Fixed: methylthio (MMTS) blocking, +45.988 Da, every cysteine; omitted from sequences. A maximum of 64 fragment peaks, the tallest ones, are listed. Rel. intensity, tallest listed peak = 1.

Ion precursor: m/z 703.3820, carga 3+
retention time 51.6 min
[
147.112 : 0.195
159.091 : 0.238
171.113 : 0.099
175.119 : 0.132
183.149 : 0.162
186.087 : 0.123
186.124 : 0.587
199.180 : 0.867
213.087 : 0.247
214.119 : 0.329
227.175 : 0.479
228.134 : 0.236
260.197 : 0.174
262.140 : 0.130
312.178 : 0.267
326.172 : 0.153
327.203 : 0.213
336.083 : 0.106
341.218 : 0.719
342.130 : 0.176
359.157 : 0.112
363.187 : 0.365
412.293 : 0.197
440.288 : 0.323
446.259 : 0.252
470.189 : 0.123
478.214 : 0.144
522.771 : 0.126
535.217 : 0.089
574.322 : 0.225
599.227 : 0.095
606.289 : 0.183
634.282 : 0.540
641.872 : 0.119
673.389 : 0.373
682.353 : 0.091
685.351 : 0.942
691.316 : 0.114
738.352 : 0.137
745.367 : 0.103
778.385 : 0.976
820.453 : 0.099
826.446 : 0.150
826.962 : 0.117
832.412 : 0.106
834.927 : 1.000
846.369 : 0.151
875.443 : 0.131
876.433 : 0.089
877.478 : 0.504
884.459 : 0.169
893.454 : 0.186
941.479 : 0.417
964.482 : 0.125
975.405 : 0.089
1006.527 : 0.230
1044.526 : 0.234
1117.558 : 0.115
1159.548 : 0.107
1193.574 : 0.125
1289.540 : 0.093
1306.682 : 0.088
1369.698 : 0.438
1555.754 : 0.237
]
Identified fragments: 147.11 -> y1, 262.14 -> y2, 363.19 -> y3, 478.21 -> y4, 745.37 -> y7, 1044.53 -> y9, 522.77 -> y9^2, 1159.55 -> y10, 1369.70 -> y12, 685.35 -> y12^2, 1555.75 -> y14, 778.39 -> y14^2, 834.93 -> y15^2, 884.46 -> y16^2, 941.48 -> y17^2, 227.18 -> b2, 341.22 -> b3, 440.29 -> b4, 875.44 -> y16-H2O^2, 199.18 -> a2, 412.29 -> a4, 171.11 -> internal-IG, 186.12 -> internal-NV-CO, 214.12 -> internal-NV, 228.13 -> internal-IN, 326.17 -> internal-PID, 327.20 -> internal-INV, 682.35 -> internal-PIDE(me)RG
First choice: IINVIGEPIDE(me)RGPIDTDK 65%; alternatively IINVIGEPIDER(me)GPIDTDK 25%
Protein match: H(+)-transporting two-sector ATPase (LOC103506594, A0A1S3CWJ4)
Location: 137-155
Neutral mass: 2107.124 Da

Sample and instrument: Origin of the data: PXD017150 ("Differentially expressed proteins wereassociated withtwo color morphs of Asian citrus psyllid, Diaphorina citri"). Sample from Diaphorina citri. Digestion protease: trypsin. Acquisition instrument: Q Exactive.